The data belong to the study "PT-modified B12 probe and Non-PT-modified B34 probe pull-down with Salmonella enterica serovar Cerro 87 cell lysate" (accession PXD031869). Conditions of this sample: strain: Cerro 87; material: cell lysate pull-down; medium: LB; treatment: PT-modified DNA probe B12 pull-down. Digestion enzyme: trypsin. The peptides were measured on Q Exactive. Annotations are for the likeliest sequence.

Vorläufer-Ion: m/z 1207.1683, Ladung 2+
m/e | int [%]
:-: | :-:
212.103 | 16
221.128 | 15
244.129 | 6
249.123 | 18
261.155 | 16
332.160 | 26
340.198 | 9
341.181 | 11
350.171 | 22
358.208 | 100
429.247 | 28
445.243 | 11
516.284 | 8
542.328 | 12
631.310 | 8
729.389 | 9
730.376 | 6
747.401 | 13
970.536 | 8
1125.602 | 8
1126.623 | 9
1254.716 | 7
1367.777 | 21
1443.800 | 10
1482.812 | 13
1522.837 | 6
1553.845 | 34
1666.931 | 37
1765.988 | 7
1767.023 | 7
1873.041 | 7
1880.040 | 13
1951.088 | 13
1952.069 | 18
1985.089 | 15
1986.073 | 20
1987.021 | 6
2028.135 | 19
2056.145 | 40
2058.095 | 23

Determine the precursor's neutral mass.
(m/z − 1.00728) × 2 = 2412.322 Da.

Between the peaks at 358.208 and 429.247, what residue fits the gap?
The gap is 71.039, which matches alanine (A), residue mass 71.037.

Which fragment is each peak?
y2 +NK 261.155
y3 +P 358.208
y4 +A 429.247
y5 +L 542.328
y9 970.536
y10 +R 1126.623
y11 +Q 1254.716
y12 +L 1367.777
y13 +D 1482.812
y14 +A 1553.845
y15 +I 1666.931
y16 +V 1765.988
y17 +N 1880.040
y18 +A 1951.088
b2 +TF 249.123
b3 +T 350.171
b7 747.401
b13 1443.800
b18 1985.089
b19 +A 2056.145
y2-NH3 244.129
y3-H2O 340.198
y3-NH3 341.181
b3-H2O 332.160
b4-H2O 445.243
b5-H2O 516.284
b6-NH3 631.310
b7-H2O 729.389
b7-NH3 730.376
b14-H2O 1522.837
b21-NH3++ 1125.602
a2 221.128
a19 2028.135
internal PN 212.103

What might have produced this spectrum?
- TFTIANVIADLQRPTMVLAPNK (prob. 0.99)

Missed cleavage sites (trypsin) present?
Zero.

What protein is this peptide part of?
UvrABC system protein B (uvrB, Q8ZQQ4, Salmonella typhimurium), residues 46 to 67; it is shared, with other genes numbering 6.